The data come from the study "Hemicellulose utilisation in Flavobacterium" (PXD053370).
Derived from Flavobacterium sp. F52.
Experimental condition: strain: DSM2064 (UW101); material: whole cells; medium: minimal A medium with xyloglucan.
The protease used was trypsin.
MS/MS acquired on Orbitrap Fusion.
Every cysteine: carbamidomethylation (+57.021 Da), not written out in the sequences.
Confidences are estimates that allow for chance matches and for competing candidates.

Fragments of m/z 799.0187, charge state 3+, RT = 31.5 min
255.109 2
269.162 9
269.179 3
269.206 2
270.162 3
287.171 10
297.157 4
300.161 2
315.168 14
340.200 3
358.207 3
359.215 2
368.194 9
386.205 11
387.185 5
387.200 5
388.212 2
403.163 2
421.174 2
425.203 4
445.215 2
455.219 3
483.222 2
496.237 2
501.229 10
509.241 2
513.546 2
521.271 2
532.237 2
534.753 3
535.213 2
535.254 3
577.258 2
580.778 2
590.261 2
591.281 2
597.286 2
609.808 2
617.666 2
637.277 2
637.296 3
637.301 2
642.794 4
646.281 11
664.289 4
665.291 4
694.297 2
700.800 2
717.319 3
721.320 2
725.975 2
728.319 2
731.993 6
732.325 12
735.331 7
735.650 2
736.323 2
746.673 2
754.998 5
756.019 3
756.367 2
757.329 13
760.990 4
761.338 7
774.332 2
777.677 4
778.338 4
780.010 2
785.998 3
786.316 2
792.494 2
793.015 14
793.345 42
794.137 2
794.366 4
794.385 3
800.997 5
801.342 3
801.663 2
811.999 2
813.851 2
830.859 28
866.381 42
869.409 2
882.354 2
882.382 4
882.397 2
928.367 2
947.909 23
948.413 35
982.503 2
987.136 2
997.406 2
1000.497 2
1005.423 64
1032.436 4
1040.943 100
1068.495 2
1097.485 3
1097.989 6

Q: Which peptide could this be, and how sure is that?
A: {"GGSIADYAFNDSEPDKMTAYDK": "very high"}

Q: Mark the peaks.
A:
287.171  a4+
297.157  b4-H2O+
315.168  b4+
358.207  a5+
368.194  b5-H2O+
386.205  b5+
387.185  int. SIAD
421.174  int. ADYA
425.203  y3+
483.222  b6-H2O+
496.237  y4+
501.229  b6+
534.753  y9++
535.254  y9++ isotope
590.261  y10-H2O++
597.286  y5+
642.794  y11++
646.281  b7-H2O+
664.289  b7+
717.319  b8-H2O+
728.319  y6+
731.993  y19+++
732.325  y19+++ isotope
735.331  b8+
757.329  y13++
780.010  y21+++
793.015  p-H2O+++
793.345  p-NH3+++
830.859  y14++
866.381  y15++
882.397  b9+
947.909  y16++
948.413  y16++ isotope
1005.423  y17++
1032.436  y18-NH3++
1040.943  y18++
1068.495  y9+
1097.485  y19++
1097.989  y19++ isotope